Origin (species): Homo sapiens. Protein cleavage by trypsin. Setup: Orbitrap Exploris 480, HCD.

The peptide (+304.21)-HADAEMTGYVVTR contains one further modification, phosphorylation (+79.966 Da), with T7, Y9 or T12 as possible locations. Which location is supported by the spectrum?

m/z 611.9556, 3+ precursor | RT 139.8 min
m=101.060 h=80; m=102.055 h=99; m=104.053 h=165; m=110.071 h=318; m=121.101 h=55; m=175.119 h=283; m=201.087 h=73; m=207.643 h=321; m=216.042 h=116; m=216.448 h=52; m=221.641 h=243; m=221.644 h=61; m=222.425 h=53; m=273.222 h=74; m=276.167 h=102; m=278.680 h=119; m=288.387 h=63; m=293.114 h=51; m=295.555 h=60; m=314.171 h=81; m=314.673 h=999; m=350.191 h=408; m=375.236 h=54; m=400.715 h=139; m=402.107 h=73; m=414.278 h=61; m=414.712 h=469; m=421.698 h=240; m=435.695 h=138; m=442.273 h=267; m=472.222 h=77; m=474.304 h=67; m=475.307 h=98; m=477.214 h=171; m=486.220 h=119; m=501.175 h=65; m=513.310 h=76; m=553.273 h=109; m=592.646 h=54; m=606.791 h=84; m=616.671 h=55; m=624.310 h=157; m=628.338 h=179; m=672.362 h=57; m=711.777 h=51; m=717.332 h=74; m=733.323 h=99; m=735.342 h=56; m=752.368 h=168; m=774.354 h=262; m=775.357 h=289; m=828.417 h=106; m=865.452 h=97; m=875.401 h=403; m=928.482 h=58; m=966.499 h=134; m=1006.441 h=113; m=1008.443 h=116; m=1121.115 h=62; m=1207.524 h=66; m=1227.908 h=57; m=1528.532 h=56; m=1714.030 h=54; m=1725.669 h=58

A modification at Y9 accounts for y5 at 717.332 and y6 at 774.354, whereas one at T7 does not. Compatible with y2 at 276.167, y3 at 375.236 and y4 at 474.304: Y9. Not compatible: T12. The peptide is (+304.21)-HADAEMTGY(+79.97)VVTR, with the modification on Y9.

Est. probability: 99%
Ions assigned: 102.055 (immonium E) | 104.053 (immonium M) | 110.071 (immonium H) | 175.119 (y1) | 201.087 (internal AE) | 216.042 (immonium Y(ph)) | 221.641 (b1(2+)) | 276.167 (y2) | 314.673 (b3(2+)) | 350.191 (b4(2+)) | 375.236 (y3) | 402.107 (internal TGY(+79.97)) | 414.278 (a1) | 414.712 (b5(2+)) | 442.273 (b1) | 474.304 (y4) | 501.175 (internal TGY(+79.97)V) | 513.310 (b2) | 628.338 (b3) | 717.332 (y5) | 774.354 (y6) | 828.417 (b5) | 875.401 (y7) | 1006.441 (y8)